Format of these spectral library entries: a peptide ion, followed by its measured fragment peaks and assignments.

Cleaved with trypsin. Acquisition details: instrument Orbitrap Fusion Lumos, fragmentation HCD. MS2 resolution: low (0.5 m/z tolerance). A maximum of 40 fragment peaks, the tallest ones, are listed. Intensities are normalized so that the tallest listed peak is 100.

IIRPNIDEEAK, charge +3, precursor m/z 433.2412
120.01	4	?
129.05	5	y1-H2O
147.20	5	y1
197.14	5	?
199.23	10	a2
201.02	6	y2-NH3
215.13	4	?
218.19	9	y2
253.14	5	?
268.14	6	?
334.23	4	?
338.08	5	?
366.64	5	?
405.07	4	?
415.89	4	?
423.06	5	?
424.42	4	?
427.57	5	?
447.25	5	?
476.00	7	?
492.26	11	?
518.01	4	?
518.89	4	?
519.95	5	?
527.59	6	?
536.09	39	y9²⁺
548.92	11	?
550.19	8	?
552.07	5	?
584.27	8	y10-NH3²⁺ or y10-H2O²⁺
590.35	4	?
591.25	8	y5
592.68	100	y10²⁺
594.18	20	b5
623.09	12	?
663.14	5	?
709.16	5	?
752.10	5	?
854.07	5	?
966.96	4	?
Confidence: high